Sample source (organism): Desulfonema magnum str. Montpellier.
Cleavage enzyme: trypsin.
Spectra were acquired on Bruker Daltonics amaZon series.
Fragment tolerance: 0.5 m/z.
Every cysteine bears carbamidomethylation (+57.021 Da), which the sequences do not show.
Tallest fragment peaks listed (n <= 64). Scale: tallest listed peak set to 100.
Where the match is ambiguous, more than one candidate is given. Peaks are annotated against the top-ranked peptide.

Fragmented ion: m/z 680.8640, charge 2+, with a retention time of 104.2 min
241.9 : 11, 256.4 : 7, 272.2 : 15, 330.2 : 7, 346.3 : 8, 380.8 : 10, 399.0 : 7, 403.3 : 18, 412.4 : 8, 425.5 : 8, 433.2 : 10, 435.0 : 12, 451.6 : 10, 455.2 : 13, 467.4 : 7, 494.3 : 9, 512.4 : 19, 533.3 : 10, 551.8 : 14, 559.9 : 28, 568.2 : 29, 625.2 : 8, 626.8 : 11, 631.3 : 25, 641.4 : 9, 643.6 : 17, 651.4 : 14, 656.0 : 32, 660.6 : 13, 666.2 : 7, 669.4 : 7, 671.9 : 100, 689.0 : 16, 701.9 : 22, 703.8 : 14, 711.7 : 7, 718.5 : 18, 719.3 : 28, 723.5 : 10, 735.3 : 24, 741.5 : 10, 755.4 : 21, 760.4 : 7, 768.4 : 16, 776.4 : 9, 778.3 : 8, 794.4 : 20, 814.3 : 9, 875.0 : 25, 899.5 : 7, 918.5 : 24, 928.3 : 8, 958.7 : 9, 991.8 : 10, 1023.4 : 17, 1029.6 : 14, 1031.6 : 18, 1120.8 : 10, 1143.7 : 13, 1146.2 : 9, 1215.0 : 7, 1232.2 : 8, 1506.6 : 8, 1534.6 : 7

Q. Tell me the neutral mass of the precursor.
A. That works out to 1359.713 Da: (m/z − 1.00728) × 2.

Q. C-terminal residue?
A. K, lysine.

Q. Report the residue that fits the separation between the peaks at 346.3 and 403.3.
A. A residue mass of 57.0, that of glycine (G), matches the observed gap of 57.0.

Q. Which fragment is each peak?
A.
346.3 → y3
403.3 → y4
631.3 → y6
718.5 → y7
918.5 → y9
1031.6 → y10
559.9 → y11^2
330.2 → b3
643.6 → b6
958.7 → b9
1143.7 → b11
512.4 → b5-H2O
671.9 → parent-H2O^2

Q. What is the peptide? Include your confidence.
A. LESLSLSDLGQAK - secure

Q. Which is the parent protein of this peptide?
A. Chaperonin GroEL (groL, A0A975BVW0), residues 308 to 320.